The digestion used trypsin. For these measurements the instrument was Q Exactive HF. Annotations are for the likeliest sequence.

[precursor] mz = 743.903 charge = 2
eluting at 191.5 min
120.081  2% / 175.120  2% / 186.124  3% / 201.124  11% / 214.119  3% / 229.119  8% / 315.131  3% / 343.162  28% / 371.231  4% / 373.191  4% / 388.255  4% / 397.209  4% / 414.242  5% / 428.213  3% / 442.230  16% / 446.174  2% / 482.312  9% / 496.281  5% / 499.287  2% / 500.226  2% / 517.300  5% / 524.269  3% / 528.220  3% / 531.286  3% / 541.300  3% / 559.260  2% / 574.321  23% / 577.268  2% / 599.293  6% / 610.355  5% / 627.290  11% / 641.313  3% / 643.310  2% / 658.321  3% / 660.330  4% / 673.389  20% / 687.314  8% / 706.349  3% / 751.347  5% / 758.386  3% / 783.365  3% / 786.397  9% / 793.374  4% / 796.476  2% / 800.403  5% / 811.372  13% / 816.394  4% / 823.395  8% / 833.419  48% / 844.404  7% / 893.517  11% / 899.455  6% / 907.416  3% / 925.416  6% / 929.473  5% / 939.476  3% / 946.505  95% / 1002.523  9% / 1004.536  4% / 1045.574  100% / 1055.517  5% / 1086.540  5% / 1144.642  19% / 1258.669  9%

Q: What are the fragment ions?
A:
| m/z | ion |
|---|---|
| 388.255 | y3 |
| 517.300 | y4 |
| 574.321 | y5 |
| 673.389 | y6 |
| 833.419 | y7 |
| 946.505 | y8 |
| 1045.574 | y9 |
| 1144.642 | y10 |
| 229.119 | b2 |
| 343.162 | b3 |
| 442.230 | b4 |
| 541.300 | b5 |
| 371.231 | y3-NH3 |
| 499.287 | y4-H2O |
| 816.394 | y7-NH3 |
| 929.473 | y8-NH3 |
| 524.269 | b5-NH3 |
| 201.124 | a2 |
| 186.124 | NV-CO internal |
| 214.119 | NV internal |
| 315.131 | GEQ internal |
| 373.191 | VLC[Carbamidomethyl] internal |
| 428.213 | GEQL internal |
| 446.174 | C[Carbamidomethyl]VGE internal |

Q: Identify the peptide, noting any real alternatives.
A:
* DLNVVLC[Carbamidomethyl]VGEQLK (firm, 99%)

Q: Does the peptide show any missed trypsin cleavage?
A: No site was missed.